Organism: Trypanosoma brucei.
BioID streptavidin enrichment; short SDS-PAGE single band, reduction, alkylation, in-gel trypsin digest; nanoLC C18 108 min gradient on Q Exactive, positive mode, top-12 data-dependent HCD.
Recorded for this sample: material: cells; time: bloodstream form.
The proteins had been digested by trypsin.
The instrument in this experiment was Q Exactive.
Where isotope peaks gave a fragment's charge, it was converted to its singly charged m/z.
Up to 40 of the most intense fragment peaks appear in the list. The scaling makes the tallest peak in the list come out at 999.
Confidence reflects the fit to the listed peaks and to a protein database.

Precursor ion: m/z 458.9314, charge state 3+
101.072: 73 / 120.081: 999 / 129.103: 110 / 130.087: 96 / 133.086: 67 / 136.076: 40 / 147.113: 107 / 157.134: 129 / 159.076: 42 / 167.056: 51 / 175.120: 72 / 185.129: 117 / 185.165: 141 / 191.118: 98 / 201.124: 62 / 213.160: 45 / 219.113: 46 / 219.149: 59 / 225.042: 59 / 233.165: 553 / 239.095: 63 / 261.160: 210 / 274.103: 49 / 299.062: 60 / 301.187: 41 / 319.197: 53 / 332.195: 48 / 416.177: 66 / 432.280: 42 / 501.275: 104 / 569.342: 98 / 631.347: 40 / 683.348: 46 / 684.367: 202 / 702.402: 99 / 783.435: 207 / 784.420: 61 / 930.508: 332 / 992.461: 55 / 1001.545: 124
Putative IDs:
1) LFLAFVDHLTAK | confident, 99%
Chemical formula: C67H103N15O16; Precursor mass error: +1.2 ppm; Share of listed intensity explained: 77%; Observed mass: 1373.772 Da
Matched peaks: 147.11 [y1] | 319.20 [y3] | 432.28 [y4] | 569.34 [y5] | 684.37 [y6] | 783.44 [y7] | 930.51 [y8] | 1001.55 [y9] | 501.28 [y9 2+] | 631.35 [y11 2+] | 261.16 [b2] | 129.10 [y1-H2O] | 130.09 [y1-NH3] | 201.12 [y2-NH3] | 301.19 [y3-H2O] | 233.17 [a2] | 157.13 [int(LA-CO)] | 185.13 [int(LA)] | 191.12 [int(AF-CO)] | 219.11 [int(AF)] | 332.20 [int(FLA)] | 120.08 [immonium F]